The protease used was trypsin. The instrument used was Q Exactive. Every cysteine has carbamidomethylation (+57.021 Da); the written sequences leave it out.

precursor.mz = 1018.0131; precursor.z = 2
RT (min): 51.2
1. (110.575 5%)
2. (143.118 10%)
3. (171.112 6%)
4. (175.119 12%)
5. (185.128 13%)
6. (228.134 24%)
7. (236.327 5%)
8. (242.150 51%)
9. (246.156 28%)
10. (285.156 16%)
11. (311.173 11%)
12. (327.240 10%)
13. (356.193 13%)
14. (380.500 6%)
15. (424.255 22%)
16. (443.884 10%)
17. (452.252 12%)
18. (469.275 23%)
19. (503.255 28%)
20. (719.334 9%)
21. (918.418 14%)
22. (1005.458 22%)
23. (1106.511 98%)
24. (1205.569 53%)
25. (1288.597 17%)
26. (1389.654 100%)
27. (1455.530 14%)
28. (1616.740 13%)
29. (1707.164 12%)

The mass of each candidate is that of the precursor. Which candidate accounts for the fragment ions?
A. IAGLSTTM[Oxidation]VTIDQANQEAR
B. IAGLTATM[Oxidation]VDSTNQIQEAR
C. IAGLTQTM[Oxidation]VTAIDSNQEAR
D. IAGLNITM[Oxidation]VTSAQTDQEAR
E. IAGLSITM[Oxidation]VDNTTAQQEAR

Best fit: D

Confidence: almost certain, 99%
Matched peaks: GL-CO internal (143.118), GL internal (171.112), y(1) (175.119), b(2) (185.128), LN internal (228.134), b(3) (242.150), y(2) (246.156), GLN internal (285.156), AGLN internal (356.193), b(5)-NH3 (452.252), b(5) (469.275), y(4) (503.255), y(6) (719.334), y(8) (918.418), y(9) (1005.458), y(10) (1106.511), y(11) (1205.569), y(13)-CH4SO (1389.654)